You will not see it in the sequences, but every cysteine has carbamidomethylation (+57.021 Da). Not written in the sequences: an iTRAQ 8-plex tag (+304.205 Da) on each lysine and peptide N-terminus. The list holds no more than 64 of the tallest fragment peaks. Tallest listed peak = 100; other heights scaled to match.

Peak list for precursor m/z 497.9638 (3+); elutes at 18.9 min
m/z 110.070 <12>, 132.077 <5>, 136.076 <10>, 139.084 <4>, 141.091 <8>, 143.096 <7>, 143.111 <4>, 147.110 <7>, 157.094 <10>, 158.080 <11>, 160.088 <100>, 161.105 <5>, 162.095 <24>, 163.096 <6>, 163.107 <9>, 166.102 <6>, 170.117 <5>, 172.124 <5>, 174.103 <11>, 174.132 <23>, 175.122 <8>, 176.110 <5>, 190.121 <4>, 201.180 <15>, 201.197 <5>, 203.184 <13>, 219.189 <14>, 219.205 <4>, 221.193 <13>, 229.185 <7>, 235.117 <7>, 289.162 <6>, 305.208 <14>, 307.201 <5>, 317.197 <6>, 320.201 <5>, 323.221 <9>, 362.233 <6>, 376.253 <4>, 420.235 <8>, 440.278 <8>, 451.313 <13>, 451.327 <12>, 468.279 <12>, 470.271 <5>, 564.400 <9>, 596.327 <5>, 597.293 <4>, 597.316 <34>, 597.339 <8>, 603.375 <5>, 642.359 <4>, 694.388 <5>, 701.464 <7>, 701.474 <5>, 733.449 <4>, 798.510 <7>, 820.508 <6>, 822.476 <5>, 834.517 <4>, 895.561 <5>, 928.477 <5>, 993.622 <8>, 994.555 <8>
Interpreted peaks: 451.31: y1 +K, 564.40: y2 +I, 701.46: y3 +H, 798.51: y4 +P, 895.56: y5 +P, 468.28: b1 +Y, 597.32: b2 +E, 928.48: b5 +PPH, 440.28: a1, 110.07: Imm-H, 136.08: Imm-Y
Interpretation: YEPPHIK, secure
Chemical formula: C56[13C]14H110N16[15N]2O17 | Calculated monoisotopic mass: 1490.8707 Da | Precursor error: -0.7 ppm | Share of listed intensity explained: 20% | Protein: Structural maintenance of chromosomes protein 1A (Smc1a, Q9CU62)

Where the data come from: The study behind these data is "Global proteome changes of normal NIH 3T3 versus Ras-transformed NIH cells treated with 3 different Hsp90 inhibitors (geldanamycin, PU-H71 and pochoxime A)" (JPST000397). Origin (species): Mus musculus. Protease used: trypsin. The measurements were made on TripleTOF 5600.